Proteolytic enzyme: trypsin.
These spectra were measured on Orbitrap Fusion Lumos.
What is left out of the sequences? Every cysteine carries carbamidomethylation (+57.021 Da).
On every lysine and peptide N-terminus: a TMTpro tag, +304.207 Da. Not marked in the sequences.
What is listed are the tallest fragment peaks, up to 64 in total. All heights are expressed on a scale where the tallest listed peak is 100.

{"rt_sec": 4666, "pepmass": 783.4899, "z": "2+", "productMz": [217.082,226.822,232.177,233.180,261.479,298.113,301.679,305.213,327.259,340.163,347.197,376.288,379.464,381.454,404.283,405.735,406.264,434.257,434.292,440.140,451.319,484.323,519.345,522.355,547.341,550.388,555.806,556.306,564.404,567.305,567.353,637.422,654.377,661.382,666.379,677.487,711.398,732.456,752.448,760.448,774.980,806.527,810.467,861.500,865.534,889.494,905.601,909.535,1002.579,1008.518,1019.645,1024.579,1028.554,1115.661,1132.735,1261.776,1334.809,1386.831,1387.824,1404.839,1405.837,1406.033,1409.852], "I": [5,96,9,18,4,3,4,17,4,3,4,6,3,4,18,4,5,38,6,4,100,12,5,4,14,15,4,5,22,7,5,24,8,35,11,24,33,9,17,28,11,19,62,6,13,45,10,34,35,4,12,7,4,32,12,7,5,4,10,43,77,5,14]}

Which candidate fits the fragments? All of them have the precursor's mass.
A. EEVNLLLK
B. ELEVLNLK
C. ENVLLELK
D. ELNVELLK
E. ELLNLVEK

Chosen: D (ELNVELLK). Number of matched b and y ions: 8 for A, 8 for B, 8 for C, 14 for D and 6 for E.

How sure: 0.99
Fragment annotation:
451.319 → y1
889.494 → b5
434.257 → b1
661.382 → b3
1002.579 → b6
1115.661 → b7
760.448 → b4
677.487 → y3
564.404 → y2
806.527 → y4
305.213 → intact tag
547.341 → b2
1019.645 → y6
1132.735 → y7
774.980 → precursor-NH3 2+
905.601 → y5
732.456 → a4
861.500 → a5
434.292 → y1-NH3
519.345 → a2
406.264 → a1